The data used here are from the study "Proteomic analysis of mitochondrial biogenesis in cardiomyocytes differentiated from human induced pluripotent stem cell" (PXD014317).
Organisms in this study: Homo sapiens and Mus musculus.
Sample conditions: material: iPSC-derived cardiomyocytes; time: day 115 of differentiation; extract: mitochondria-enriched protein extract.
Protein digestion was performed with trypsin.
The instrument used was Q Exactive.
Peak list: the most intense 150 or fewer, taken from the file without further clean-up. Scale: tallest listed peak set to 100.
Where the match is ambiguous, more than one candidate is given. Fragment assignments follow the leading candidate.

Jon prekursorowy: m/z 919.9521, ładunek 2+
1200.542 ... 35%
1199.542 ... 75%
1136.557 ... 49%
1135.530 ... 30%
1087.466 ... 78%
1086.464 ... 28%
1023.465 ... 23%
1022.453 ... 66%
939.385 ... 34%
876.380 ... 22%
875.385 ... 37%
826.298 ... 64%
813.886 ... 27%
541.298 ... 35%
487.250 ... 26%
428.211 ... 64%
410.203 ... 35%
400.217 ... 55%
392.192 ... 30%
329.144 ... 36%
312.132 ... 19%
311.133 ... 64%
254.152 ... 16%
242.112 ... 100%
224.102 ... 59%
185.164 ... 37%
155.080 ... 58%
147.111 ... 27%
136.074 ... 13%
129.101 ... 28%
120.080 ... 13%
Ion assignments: [(147.111, "y1 +K"), (826.298, "y6"), (939.385, "y7 +L"), (1086.464, "y8 +F"), (1199.542, "y9 +L"), (813.886, "y14++"), (541.298, "b6"), (129.101, "y1-H2O"), (487.250, "y4-CH4SO"), (1022.453, "y8-CH4SO"), (185.164, "a2"), (224.102, "internal PGS-H2O"), (242.112, "internal PGS"), (329.144, "internal PGSS"), (428.211, "internal PGSSV"), (120.080, "F immonium"), (1023.465, "y8-CH4SO M+1"), (1200.542, "y9 M+1")]
Peptide call: VLPGSSVLFLC(+57.02)DM(+15.99)QEK (0.90)
PTMs: carbamidomethylation on C11 and oxidation on M13; Monoisotopic mass: 1837.8954 Da; Precursor mass error: -3.1 ppm; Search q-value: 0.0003; Taxon: Homo sapiens; Observed mass: 1837.890 Da; Residues the ladder does not order: V1-L2, P3-S6, C11-E15